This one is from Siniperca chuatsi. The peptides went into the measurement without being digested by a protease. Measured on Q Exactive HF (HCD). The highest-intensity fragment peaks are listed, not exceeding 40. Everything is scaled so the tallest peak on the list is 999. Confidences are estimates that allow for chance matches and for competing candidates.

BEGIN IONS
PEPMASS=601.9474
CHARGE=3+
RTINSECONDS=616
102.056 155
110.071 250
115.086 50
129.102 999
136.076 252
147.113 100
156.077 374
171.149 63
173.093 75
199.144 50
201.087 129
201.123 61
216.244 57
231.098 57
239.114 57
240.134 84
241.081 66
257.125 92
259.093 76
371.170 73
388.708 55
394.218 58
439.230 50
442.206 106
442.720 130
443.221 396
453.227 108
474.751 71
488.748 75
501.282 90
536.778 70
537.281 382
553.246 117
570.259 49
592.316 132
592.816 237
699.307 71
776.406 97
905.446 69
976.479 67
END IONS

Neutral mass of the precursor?
In daltons, 1802.820, from (m/z − 1.00728) × 3.

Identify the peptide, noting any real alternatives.
#1 YKRQAEEAEEQANTH (99%)

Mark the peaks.
* 156.077 = y1
* 257.125 = y2
* 371.170 = y3
* 442.206 = y4
* 570.259 = y5
* 699.307 = y6
* 776.406 = b6
* 388.708 = b6^2
* 905.446 = b7
* 453.227 = b7^2
* 976.479 = b8
* 488.748 = b8^2
* 239.114 = y2-H2O
* 553.246 = y5-NH3
* 102.056 = immonium E
* 110.071 = immonium H
* 136.076 = immonium Y

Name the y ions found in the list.
y1, y2, y3, y4, y5 and y6.